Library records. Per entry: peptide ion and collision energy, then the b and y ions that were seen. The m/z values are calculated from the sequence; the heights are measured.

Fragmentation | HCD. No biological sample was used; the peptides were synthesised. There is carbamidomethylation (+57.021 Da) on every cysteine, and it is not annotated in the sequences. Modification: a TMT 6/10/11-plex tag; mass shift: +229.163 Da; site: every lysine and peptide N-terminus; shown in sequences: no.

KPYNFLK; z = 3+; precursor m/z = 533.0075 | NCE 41
(294.218 42) [b1^2]; (342.744 7) [b2^2]; (376.276 100) [y1]; (424.276 16) [b3^2];
(481.297 65) [b4^2]; (489.360 52) [y2]; (554.831 27) [b5^2]; (587.428 41) [b1];
(611.373 8) [b6^2]; (636.428 32) [y3]; (750.471 37) [y4]; (913.534 17) [y5];
(961.587 14) [b4]; (1010.587 81) [y6]; (1108.656 6) [b5]

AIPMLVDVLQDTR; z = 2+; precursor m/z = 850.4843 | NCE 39
(175.119 9) [y1]; (276.167 76) [y2]; (301.207 100) [b1]; (391.194 3) [y3];
(414.291 64) [b2]; (511.344 1) [b3]; (519.252 2) [y4]; (632.336 3) [y5];
(642.385 11) [b4]; (731.405 28) [y6]; (755.469 9) [b5]; (846.432 5) [y7];
(854.537 4) [b6]; (945.500 4) [y8]; (969.564 14) [b7]; (1058.584 4) [y9];
(1068.632 3) [b8]; (1181.717 2) [b9]; (1189.625 3) [y10]; (1286.677 46) [y11];
(1399.761 5) [y12]; (1424.802 2) [b11]

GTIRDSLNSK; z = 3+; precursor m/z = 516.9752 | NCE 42
(287.192 11) [b1]; (329.216 7) [b4^2]; (376.276 100) [y1]; (386.729 44) [b5^2];
(388.239 48) [b2]; (389.237 8) [y5^2]; (430.245 12) [b6^2]; (463.308 69) [y2];
(486.787 8) [b7^2]; (501.323 41) [b3]; (577.351 73) [y3]; (587.325 8) [b9^2];
(690.435 18) [y4]; (777.467 21) [y5]; (892.494 14) [y6]